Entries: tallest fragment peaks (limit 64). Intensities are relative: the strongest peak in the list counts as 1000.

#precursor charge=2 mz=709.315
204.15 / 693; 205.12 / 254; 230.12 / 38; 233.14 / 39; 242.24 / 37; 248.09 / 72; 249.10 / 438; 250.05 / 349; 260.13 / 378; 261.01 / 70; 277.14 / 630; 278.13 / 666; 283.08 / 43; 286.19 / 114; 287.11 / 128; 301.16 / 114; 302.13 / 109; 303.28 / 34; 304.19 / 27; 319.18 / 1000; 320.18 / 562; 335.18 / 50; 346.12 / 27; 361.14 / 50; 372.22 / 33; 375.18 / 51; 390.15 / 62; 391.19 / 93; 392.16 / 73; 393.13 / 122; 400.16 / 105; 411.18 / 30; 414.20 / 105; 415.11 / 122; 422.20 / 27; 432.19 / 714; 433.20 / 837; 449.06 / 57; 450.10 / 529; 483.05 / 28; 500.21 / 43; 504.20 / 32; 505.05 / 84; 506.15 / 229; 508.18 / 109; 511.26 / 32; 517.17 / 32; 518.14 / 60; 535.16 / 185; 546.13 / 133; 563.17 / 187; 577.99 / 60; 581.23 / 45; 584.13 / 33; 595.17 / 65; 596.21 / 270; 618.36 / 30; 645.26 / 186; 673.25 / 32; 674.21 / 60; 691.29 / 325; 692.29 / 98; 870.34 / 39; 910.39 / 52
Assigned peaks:
y2 248.09
y4 508.18
y7 870.34
b7 910.39
y2-H2O 230.12
y5-H2O 618.36
b2-H2O 233.14
b3-H2O 393.13
Peptide call: YSC(+57.02)HSFQPYTK
Assignment confidence: 90%
Alternatives: none close
Modified residues: carbamidomethylation on C3; Chemical formula: C64H88N16O19S; Monoisotopic mass: 1416.6132 Da; Backbone bonds with an ion: 3 of 10; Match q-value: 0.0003; From protein: Uncharacterized N-acetyltransferase YitH (yitH, O06743); Measured neutral mass: 1416.615 Da; Order taken from the database: Y1-H4, S5-Q7, P8-Y9, T10-K11

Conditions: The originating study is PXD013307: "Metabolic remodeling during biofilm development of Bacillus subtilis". The sample originates from Bacillus subtilis subsp. subtilis NCIB 3610 = ATCC 6051 = DSM 10. Conditions of this sample: strain: NCIB 3610; material: pellicle biofilm cells; time: 28 h. The protease here was trypsin. Precursor fragmentation: HCD. The fragment scans are low resolution (about ±0.5 m/z).